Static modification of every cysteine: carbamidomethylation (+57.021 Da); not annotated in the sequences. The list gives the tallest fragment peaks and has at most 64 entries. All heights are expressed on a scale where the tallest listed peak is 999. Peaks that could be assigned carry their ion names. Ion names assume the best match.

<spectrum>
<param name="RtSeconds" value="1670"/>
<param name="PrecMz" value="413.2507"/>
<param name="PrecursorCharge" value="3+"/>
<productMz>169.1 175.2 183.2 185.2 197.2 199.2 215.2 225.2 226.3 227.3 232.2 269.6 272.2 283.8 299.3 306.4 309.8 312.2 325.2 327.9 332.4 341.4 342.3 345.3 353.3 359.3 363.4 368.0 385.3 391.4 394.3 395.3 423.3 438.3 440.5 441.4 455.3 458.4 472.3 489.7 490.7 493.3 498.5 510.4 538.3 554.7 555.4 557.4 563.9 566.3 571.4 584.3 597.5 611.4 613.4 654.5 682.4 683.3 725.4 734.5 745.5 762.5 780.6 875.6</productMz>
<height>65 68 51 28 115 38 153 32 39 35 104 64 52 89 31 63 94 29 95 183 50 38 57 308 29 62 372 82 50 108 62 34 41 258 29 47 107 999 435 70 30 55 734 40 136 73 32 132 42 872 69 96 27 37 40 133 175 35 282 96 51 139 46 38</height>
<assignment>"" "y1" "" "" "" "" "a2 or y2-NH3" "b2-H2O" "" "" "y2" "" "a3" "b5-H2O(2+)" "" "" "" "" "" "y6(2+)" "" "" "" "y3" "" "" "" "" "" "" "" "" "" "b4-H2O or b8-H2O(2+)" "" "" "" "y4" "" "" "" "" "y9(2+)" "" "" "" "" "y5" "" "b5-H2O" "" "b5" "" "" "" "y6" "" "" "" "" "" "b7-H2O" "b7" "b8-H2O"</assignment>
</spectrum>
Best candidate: EIGRQPVLLGR [near certain]
Mods: none | Theoretical neutral mass: 1236.7303 Da | Share of listed intensity explained: 55% | Measured neutral mass: 1236.730 Da | Residues the ladder does not order: E1-I2, G3-Q5

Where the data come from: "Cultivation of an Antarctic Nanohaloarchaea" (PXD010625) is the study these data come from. Sample conditions: run type: fraction series; organism: Candidatus Nanohaloarchaeum antarcticus with Halorubrum lacusprofundi (enrichment co-culture); material: cells (whole cell protein extract); extract: SDS-PAGE gel slice, in-gel trypsin digest; fraction: gel slice 175-315 kDa. Protein digestion was performed with trypsin. The instrument used was Orbitrap Fusion Lumos. Fragment m/z values are accurate only to about 0.5.